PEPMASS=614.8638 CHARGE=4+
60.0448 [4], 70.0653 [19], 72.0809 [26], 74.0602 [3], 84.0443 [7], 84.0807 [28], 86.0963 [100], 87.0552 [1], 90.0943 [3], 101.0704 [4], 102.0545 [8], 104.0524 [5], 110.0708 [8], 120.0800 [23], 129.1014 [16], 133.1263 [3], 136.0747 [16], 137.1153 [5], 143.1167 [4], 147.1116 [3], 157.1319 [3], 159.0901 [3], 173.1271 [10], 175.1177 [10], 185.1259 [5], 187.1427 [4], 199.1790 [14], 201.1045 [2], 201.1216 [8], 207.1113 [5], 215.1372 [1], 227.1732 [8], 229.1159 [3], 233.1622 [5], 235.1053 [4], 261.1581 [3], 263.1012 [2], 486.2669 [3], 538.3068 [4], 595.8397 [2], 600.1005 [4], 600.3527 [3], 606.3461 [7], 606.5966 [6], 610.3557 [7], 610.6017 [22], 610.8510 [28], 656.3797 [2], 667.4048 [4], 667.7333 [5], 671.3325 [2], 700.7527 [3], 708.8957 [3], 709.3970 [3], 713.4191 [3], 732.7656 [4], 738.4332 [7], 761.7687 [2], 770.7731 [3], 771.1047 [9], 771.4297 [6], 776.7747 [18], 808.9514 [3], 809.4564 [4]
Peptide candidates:
1) KDNVIRLWEYLLELLRARR (confidence 0.90)
PTMs: none
Theoretical neutral mass: 2455.4176 Da
Explained intensity: 57%
Bond coverage: 5 of 18
Source protein: Spectrin beta chain, non-erythrocytic 1 (SPTBN1, Q01082)
Protein positions: 503-521
Taxon: Homo sapiens
Measured neutral mass: 2455.426 Da
Order not fixed by the main ion series: N3-L7, W8-A17
Explained peaks: imm V at 72.0809 | imm E-H2O at 84.0443 | imm K-NH3 at 84.0807 | imm L/I at 86.0963 | imm N at 87.0552 | imm E at 102.0545 | imm Y at 136.0747 | imm W at 159.0901 | y1 at 175.1177 | internal-LL-CO at 199.1790 | internal-LL at 227.1732 | precursor-H2O++++ at 610.3557 | precursor-NH3++++ at 610.6017 | precursor-NH3++++ isotope at 610.8510 | b17+++ at 709.3970 | y17+++ at 738.4332 | y18+++ at 776.7747 | y12++ at 809.4564

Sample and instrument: Material from Homo sapiens was analysed. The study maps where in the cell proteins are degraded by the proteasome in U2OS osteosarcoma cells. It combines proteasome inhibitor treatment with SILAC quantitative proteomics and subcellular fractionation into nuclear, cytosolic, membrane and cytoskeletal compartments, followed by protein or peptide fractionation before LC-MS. The sample: strain: U2OS; material: cells; method: SILAC labelling, Q Exactive. The peptides come from proteins digested with trypsin. Peptides were fragmented with HCD.